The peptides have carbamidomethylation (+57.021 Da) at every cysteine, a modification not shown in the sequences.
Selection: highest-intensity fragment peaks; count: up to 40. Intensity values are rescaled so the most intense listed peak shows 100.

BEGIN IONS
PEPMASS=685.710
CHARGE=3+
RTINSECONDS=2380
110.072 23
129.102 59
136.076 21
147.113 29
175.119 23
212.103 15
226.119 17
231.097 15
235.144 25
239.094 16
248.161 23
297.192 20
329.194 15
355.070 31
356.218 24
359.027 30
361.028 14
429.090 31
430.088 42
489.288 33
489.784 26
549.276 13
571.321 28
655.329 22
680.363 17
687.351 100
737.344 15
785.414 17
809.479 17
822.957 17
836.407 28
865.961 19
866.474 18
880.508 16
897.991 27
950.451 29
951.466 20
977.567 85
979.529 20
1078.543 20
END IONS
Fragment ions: 977.57 y9, 129.10 y1-H2O, 489.29 y9^2, 147.11 y1, 950.45 b10, 836.41 b9, 248.16 y2, 110.07 imm H, 1078.54 b11, 297.19 internal KPA, 865.96 y16^2, 809.48 y7, 880.51 y8, 212.10 b3, 737.34 b8, 549.28 b6
Top hit: GPGLSHGMVNKPATFTIVTK 0.90
Modified residues: none
Elemental formula: C92H151N25O26S
Theoretical neutral mass: 2054.0983 Da
Explained intensity: 42%
Taxon: Homo sapiens
Measured neutral mass: 2054.108 Da
Residues the ladder does not order: G1-G3, S5-H6, G7-M8, T14-V18

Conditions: Derived from Homo sapiens. Peptide fragmentation: HCD.